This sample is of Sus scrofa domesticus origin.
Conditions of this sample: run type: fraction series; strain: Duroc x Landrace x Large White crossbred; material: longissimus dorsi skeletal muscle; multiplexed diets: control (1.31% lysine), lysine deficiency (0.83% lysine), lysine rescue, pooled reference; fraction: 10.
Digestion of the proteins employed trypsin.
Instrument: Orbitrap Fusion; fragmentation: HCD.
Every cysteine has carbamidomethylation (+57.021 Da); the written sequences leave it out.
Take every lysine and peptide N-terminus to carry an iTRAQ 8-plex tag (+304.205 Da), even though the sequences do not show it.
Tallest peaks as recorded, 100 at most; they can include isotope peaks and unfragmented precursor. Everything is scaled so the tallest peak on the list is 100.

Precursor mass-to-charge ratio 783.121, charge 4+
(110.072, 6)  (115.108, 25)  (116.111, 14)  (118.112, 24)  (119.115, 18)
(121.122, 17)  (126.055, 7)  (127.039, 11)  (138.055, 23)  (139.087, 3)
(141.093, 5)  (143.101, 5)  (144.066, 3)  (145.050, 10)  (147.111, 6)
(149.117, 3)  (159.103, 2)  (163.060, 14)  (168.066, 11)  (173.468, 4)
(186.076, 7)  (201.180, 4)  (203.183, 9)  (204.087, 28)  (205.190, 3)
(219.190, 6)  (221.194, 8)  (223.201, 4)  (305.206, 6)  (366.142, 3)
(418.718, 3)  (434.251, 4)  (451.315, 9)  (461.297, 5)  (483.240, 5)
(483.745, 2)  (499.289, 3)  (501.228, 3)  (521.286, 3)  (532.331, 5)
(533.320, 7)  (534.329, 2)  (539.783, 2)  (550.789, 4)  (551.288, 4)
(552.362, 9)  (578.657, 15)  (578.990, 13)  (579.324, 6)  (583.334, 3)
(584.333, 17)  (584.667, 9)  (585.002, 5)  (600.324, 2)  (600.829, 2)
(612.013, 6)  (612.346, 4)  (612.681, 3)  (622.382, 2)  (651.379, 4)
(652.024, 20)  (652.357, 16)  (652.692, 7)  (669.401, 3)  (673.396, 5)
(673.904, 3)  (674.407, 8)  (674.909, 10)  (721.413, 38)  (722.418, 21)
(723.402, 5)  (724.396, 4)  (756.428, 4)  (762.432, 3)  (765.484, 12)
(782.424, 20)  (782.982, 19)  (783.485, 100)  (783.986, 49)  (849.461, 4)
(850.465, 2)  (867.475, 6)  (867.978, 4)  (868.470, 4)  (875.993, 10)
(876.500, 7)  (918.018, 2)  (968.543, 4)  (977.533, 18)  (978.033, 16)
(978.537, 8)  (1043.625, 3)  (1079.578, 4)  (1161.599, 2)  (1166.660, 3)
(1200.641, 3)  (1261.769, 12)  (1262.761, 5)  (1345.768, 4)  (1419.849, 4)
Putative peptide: ESLQSHN[Glycan:HexNAc2Hex6]VTK [probable, 90%]
Chemical formula: C113[13C]14H213N23[15N]2O64; Theoretical neutral mass: 3128.4592 Da; Matched intensity: 40%; Taxon: Sus scrofa; Observed mass: 3128.455 Da; Residues the ladder does not order: L3-Q4
Fragment assignments: 451.315 = y1, 552.362 = y2, 765.484 = y4, 434.251 = b1, 521.286 = b2, 762.432 = b4, 849.461 = b5, 550.789 = b7^2, 600.324 = b8^2, 138.055 = HexNAc fragment oxonium, 144.066 = HexNAc fragment oxonium, 168.066 = HexNAc-2H2O oxonium, 186.076 = HexNAc-H2O oxonium, 204.087 = HexNAc oxonium, 366.142 = HexHexNAc oxonium, 584.333 = Y0^3, 652.024 = Y1^3, 875.993 = Y0^2, 977.533 = Y1^2, 110.072 = immonium H, 115.108 = tag reporter, 116.111 = tag reporter, 118.112 = tag reporter, 119.115 = tag reporter, 121.122 = tag reporter, 551.288 = b7^2 isotope, 584.667 = Y0^3 isotope, 585.002 = Y0^3 2nd isotope, 600.829 = b8^2 isotope, 652.357 = Y1^3 isotope, 652.692 = Y1^3 2nd isotope, 850.465 = b5 isotope, 876.500 = Y0^2 isotope, 978.033 = Y1^2 isotope, 978.537 = Y1^2 2nd isotope